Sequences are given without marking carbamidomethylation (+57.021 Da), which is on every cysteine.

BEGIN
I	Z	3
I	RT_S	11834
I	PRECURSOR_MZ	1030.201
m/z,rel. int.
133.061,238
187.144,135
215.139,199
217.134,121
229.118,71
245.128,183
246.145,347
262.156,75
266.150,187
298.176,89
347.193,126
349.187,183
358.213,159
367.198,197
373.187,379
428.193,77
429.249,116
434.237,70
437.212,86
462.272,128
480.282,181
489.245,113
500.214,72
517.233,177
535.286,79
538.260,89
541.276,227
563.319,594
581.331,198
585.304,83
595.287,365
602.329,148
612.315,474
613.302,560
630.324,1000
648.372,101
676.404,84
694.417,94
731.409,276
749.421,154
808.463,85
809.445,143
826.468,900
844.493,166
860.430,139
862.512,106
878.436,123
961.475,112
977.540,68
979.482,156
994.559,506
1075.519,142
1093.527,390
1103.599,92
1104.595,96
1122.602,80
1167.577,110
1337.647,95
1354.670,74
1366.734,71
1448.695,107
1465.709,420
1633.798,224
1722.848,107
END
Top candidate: ASNPFLPGGGPATGPSVTNPFQPAPPATLTLN [0.90]
Mods: none
Elemental formula: C140H214N36O43
Organism: Homo sapiens
Precursor neutral mass: 3087.581 Da
Order not fixed by the main ion series: A1-L6, P7-T13, G14-N19, P20-Q22, P23-A24, P25-L29
Marked peaks:
ion	m/z
b6	630.324
y8	826.468
b6-NH3	613.302
y10	994.559
b6-H2O	612.315
int PFQ	373.187
y2	246.145
y1	133.061
int PFQPA	541.276
int TL	215.139
int PPATLT	581.331
int PPAT	367.198
int PAP	266.150
int PF	245.128
int PPATL	480.282
int PFL	358.213
a6	602.329
y8-NH3	809.445
int TL-CO	187.144
y3	347.193
int PF-CO	217.134
b13	1167.577
b19	1722.848
int PGGGPA	437.212
y8-H2O	808.463
int PAPPAT	535.286
b5-NH3	500.214
y2-NH3	229.118
y13	1366.734
int PAPPA	434.237
y10-NH3	977.540

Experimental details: The sample was prepared from Homo sapiens. Sample conditions: material: prostate tissue, FFPE radical prostatectomy; extract: whole cell protein extract, FASP digest; method: super-SILAC spike-in, SAX fractionation, Q Exactive. Fragmented by HCD.